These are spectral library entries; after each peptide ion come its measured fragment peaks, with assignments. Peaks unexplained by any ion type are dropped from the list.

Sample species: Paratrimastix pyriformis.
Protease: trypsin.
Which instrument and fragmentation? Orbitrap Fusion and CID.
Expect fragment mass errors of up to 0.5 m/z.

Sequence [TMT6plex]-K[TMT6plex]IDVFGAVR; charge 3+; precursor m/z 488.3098
175.2	93	y1
294.2	81	b1^2
350.9	26	b2^2
402.2	33	y4
408.4	999	b3^2
482.5	108	prec-H2O^3
531.5	84	b5^2
549.2	60	y5
560.0	225	b6^2
595.4	616	b7^2
645.1	330	b8^2
648.3	335	y6
649.4	80	y6 iso1
763.3	44	y7
876.5	27	y8
Reliability: 99%

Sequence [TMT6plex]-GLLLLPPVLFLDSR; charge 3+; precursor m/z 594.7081
262.2	23	y2
513.4	42	b3
522.4	999	y9^2
573.6	96	b9^2
626.4	74	b4
637.1	36	y5
647.1	21	b10^2
739.5	413	b5
740.6	75	b5 iso1
946.6	71	y8
1043.6	74	y9
1044.5	50	y9 iso1
Reliability: 99%

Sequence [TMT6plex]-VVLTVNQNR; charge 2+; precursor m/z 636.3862
272.2	45	y2-NH3
301.3	245	a1
329.2	501	b1
428.3	371	b2
514.2	68	y4-NH3
531.2	118	y4
541.2	326	b3
613.2	46	y5-NH3
624.4	119	b4-H2O
627.7	802	prec-H2O^2
630.2	103	y5
642.3	107	b4
723.4	151	b5-H2O
731.3	300	y6
741.5	218	b5
844.4	524	y7
855.7	152	b6
943.6	999	y8
983.6	140	b7
1097.7	96	b8
Reliability: 99%

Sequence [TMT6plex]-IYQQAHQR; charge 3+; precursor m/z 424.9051
136.2	28	Y immonium
175.2	59	y1
220.7	94	y3^2
256.3	60	y4^2
317.8	234	b3^2
343.3	112	b1
381.9	105	b4^2
408.2	38	b5-H2O^2
417.3	51	b5^2
419.3	999	prec-H2O^3
440.2	373	y3
441.3	57	y3 iso1
485.8	76	b6^2
506.3	233	b2
507.3	60	b2 iso1
511.2	308	y4
512.3	64	y4 iso1
550.0	81	b7^2
634.4	217	b3
639.3	117	y5
762.4	70	b4
833.4	47	b5
Reliability: 99%